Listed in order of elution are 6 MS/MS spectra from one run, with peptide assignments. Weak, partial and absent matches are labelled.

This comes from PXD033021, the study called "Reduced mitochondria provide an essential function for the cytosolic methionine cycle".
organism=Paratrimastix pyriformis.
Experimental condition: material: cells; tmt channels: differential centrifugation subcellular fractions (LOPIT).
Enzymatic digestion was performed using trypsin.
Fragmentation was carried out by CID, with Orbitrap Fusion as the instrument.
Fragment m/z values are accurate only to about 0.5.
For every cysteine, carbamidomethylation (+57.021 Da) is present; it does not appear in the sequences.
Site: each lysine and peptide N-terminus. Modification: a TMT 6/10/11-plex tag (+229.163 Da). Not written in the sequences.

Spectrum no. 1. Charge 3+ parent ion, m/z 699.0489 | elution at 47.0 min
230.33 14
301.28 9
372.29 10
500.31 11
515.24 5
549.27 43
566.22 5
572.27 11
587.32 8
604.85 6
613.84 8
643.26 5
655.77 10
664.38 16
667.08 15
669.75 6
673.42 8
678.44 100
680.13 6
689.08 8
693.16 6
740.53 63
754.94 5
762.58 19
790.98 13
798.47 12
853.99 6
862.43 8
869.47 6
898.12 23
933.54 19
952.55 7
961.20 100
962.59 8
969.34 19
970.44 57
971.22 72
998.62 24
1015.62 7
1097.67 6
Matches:
- AAQSNPAEKPAGPQDR (prob. 0.99)
From protein: Apoptosis antagonizing transcription factor (PAPYR_9631, A0ABQ8U7U8) | Residues: 315-330
Matched peaks:
b1 301.28
b2 372.29
b3 500.31
y4 515.24
y8++ 549.27
y5 572.27
b4 587.32
y9-H2O++ 604.85
y9++ 613.84
y6 643.26
a5 673.42
b9++ 678.44
y11-H2O++ 689.08
parent-H2O+++ 693.16
y7 740.53
y12++ 754.94
b11++ 762.58
b12++ 790.98
b6 or y13++ 798.47
y14++ 862.43
b7 869.47
y15++ 898.12
b15++ 961.20
b8 998.62
y8 1097.67

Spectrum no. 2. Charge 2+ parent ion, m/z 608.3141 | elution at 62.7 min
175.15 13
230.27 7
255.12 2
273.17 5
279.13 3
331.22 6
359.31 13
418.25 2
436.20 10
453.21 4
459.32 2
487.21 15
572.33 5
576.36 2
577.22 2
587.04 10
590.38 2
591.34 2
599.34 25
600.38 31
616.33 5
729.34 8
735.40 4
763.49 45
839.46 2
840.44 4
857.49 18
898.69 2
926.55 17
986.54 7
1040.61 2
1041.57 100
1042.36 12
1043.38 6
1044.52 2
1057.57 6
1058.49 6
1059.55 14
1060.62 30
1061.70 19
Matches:
- EQLYYDR (prob. 0.99)
From protein: S-adenosyl-L-methionine-dependent methyltransferases superfamily protein (PAPYR_4433, A0ABQ8UN05) | Residues: 266-272
Matched peaks:
y1 175.15
y2-NH3 273.17
a1 331.22
b1 359.31
y3-NH3 436.20
y3 453.21
a2 459.32
b2 487.21
a3 572.33
b3 600.38
y4 616.33
y5 729.34
a4 735.40
b4 763.49
y6-H2O 839.46
y6-NH3 840.44
y6 857.49
b5 926.55
b6 1041.57

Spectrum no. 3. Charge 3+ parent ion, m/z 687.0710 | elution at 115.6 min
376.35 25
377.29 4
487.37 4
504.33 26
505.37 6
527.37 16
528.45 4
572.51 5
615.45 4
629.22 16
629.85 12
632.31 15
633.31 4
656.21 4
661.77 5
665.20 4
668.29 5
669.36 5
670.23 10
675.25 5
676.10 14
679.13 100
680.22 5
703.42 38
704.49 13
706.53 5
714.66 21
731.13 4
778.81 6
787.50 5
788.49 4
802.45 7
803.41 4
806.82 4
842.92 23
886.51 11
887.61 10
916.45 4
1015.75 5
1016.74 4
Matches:
- ALLPYVEQNVAQQK (prob. 0.99)
From protein: Serine/threonine-protein phosphatase 2A 65 kDa regulatory subunit A beta (PAPYR_3835, A0ABQ8ULQ0) | Residues: 552-565
Matched peaks:
y1 376.35
y1 isotope 377.29
y2-NH3 487.37
y2 504.33
y2 isotope 505.37
b3 527.37
b3 isotope 528.45
b8++ 572.51
y3-NH3 615.45
b9++ 629.22
y3 632.31
y3 isotope 633.31
b10++ 679.13
y4 703.42
y4 isotope 704.49
b11++ 714.66
b5 787.50
y5 802.45
y5 isotope 803.41
b13++ 842.92
b6 886.51
y6 916.45

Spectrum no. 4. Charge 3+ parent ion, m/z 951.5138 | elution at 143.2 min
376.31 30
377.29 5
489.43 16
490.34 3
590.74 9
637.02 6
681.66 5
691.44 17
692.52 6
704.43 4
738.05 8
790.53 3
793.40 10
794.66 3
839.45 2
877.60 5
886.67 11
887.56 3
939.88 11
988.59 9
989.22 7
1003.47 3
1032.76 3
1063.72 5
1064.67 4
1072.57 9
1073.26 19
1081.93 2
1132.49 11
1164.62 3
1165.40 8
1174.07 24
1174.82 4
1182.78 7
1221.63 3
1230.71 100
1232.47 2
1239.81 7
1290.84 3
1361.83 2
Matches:
- M(ox)TSVEPIDTAALDSIDASVTTIK (prob. 0.99)
From protein: Uncharacterized protein (PAPYR_757, A0ABQ8UYV0) | Residues: 789-811
Matched peaks:
y1 376.31
b1 377.29
y2 489.43
y2 isotope 490.34
y4 691.44
y4 isotope 692.52
y5 790.53
b5 793.40
y6 877.60
b15-H2O++ 886.67
b17++ 988.59
b7 1003.47
y8 1063.72
y8 isotope 1064.67
b19-H2O++ 1072.57
b20++ 1132.49
b21-H2O++ or b21-NH3++ 1174.07
b21++ 1182.78
b10 1290.84

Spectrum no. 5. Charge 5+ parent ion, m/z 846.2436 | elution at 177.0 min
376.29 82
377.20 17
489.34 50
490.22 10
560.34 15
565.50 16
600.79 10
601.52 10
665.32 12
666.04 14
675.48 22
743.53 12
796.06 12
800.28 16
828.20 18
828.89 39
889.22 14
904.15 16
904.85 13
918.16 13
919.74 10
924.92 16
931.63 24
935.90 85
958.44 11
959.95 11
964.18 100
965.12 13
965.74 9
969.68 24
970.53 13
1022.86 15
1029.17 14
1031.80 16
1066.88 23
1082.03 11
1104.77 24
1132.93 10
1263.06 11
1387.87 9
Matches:
- LAEISPAAM(ox)AEFNSFLPAAWSHANPVDILGDADAIK (prob. 0.60)
Matched peaks:
y1 376.29
y1 isotope 377.20
y2 489.34
y2 isotope 490.22
y3 560.34
b9++ 565.50
b10++ 600.79
b11++ 665.32
y4 675.48
b5 743.53
y24+++ 918.16
b16++ 969.68

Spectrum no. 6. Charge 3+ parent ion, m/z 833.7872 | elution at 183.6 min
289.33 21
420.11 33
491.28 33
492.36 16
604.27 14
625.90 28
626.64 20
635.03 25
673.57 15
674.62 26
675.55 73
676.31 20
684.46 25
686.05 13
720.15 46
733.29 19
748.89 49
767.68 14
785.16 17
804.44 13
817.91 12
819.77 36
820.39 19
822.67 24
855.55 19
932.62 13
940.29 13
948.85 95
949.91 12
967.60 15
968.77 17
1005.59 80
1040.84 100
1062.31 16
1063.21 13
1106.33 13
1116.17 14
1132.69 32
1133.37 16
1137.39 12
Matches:
- LGLVQQVAETVAEAQELAMNR (prob. 0.90)
From protein: Narbonolide/10-deoxymethynolide synthase PikA1 (PAPYR_8948, A0ABQ8U9J5) | Residues: 6573-6593
Matched peaks:
y2 289.33
y3 420.11
y4 491.28
y5 604.27
b10-H2O++ 625.90
b10++ 635.03
b11-H2O++ 675.55
b11++ 684.46
b12++ 720.15
y6 733.29
b14++ 819.77
y8 932.62
b16++ 948.85
b7 967.60
b18++ 1040.84
b19++ 1106.33
y10 1132.69